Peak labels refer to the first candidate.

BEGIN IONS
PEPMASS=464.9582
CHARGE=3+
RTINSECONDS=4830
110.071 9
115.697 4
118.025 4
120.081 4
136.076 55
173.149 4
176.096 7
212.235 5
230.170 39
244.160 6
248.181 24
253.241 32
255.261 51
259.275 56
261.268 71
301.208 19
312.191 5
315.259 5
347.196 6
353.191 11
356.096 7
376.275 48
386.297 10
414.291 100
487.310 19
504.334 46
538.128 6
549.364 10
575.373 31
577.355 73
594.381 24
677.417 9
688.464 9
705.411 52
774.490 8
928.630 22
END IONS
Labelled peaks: 414.291 b2 | 577.355 b3 | 136.076 Y immonium | 705.411 b4 | 376.275 y1 | 504.334 y2 | 230.170 cleaved tag | 575.373 y3 | 487.310 y2-NH3 | 301.208 b1 | 549.364 a3 | 386.297 a2 | 677.417 a4 | 688.464 y4 | 244.160 y2-NH3 2+
Possible identities:
* (tmt)-ALYQLAQK(tmt): near certain
Modified residues: a TMT 6/10/11-plex tag on the N-terminus and a TMT 6/10/11-plex tag on K8 | Elemental formula: C59[13C]8H111N13[15N]2O16 | Mass error: -1.0 ppm | Intensity explained: 59% | Bonds covered: 7 of 7 | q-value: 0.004 | Source protein: Phenylalanine--tRNA ligase alpha subunit (Farsa, Q8C0C7) | Location: 335-342 | Protein's organism: Mus musculus

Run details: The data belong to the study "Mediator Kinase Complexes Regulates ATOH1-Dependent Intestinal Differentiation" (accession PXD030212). Taxon: Mus musculus. Sample details: material: small intestinal organoids. The digestion used trypsin. MS instrument: Orbitrap Exploris 480.